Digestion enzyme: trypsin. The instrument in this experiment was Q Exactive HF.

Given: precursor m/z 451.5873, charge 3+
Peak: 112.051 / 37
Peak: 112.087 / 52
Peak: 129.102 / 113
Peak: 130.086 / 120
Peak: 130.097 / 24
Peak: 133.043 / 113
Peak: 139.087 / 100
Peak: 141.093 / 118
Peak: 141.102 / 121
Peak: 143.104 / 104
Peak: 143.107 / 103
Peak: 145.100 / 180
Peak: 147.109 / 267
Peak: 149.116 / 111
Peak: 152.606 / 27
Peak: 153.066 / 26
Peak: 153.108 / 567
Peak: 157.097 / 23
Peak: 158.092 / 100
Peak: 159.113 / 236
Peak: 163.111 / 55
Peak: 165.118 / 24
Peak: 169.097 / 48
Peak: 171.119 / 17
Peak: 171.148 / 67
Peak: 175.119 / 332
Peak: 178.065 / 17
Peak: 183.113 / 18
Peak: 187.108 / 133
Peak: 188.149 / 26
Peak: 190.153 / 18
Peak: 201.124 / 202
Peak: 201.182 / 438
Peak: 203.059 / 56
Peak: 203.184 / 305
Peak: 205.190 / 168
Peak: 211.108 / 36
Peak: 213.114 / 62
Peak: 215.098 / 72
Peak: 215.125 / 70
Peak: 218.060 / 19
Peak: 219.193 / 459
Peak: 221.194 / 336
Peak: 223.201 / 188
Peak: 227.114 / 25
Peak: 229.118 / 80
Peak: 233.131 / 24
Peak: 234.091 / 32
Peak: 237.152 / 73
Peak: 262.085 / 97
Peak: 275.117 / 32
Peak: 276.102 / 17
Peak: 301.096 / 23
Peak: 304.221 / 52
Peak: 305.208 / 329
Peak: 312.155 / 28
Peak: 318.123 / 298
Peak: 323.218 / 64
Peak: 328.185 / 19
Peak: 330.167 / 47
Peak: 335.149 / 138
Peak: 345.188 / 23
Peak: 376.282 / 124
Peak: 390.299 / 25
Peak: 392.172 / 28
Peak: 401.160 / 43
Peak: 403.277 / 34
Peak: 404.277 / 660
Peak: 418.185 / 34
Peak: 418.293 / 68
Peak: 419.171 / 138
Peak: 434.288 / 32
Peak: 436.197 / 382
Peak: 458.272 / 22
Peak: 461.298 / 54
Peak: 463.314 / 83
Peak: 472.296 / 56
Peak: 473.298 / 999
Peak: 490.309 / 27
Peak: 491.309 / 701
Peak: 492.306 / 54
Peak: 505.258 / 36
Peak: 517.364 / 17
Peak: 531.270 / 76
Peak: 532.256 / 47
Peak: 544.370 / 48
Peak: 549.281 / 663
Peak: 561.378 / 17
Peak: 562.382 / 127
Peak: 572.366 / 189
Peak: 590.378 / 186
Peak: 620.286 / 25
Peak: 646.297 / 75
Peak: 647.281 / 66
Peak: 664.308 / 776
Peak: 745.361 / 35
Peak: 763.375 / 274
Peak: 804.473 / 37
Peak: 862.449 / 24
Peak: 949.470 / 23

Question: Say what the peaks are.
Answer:
175.12: y1 +R
335.15: y2 +C[+57.0215]
436.20: y3 +T
549.28: y4 +L
664.31: y5 +D
763.38: y6 +V
862.45: y7 +V
949.47: y8 +S
404.28: b1 +[+304.2054]-V
491.31: b2 +S
590.38: b3 +V
804.47: b5 +VD
158.09: y1-NH3
318.12: y2-NH3
418.19: y3-H2O
419.17: y3-NH3
531.27: y4-H2O
532.26: y4-NH3
646.30: y5-H2O
647.28: y5-NH3
745.36: y6-H2O
473.30: b2-H2O
572.37: b3-H2O
376.28: a1
463.31: a2
562.38: a3
159.11: internal-SV-CO
169.10: internal-SV-H2O
187.11: internal-SV
201.12: internal-DL-CO
229.12: internal-DL
234.09: internal-TC[+57.0215]-CO
262.09: internal-TC[+57.0215]
312.16: internal-DLT-H2O
328.19: internal-VDL
330.17: internal-DLT
112.09: imm. R-NH3
133.04: imm. C(cam)

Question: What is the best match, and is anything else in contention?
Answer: [+304.2054]-VSVVDLTC[+57.0215]R, high, 99%

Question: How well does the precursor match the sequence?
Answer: The calculated value is m/z 451.5885, and the resulting error is -2.6 ppm.

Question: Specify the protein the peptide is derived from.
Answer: Glyceraldehyde-3-phosphate dehydrogenase, testis-specific (A0A8C2R0Q2), residues 307 to 315; the same sequence is also encoded elsewhere (other genes: 8).

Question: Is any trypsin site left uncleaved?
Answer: No site was missed.

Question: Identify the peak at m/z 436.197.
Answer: m/z 436.197 corresponds to y3, i.e. the last 3 residues (TCR), charge 1+.